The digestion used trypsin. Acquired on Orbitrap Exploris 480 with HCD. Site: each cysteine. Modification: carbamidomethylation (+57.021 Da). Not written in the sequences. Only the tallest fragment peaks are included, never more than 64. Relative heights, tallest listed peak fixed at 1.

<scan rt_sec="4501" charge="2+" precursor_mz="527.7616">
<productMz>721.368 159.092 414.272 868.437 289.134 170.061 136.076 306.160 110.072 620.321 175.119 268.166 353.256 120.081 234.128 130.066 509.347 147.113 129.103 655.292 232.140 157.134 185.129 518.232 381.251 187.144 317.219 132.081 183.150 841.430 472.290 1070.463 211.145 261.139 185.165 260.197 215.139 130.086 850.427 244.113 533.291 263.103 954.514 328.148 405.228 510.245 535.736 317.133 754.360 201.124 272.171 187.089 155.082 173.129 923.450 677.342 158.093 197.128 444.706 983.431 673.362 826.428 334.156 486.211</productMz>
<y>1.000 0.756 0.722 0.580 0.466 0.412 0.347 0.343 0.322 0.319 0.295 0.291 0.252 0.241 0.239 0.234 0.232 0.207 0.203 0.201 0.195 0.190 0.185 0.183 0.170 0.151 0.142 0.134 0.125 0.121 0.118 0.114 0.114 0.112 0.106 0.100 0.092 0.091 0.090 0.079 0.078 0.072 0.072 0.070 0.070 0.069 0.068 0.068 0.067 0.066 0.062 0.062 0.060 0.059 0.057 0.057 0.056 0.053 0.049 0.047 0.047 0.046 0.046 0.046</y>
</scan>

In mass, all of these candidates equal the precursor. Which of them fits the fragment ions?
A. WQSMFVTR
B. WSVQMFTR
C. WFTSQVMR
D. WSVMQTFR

C, that is, WFTSQVMR.

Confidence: 0.99
Marked peaks: imm. F = 120.081, y1-NH3 = 158.093, imm. W = 159.092, y1 = 175.119, y2-NH3 = 289.134, y2 = 306.160, b2 = 334.156, y3 = 405.228, y4 = 533.291, y5 = 620.321, y6 = 721.368, y7-H2O = 850.427, y7 = 868.437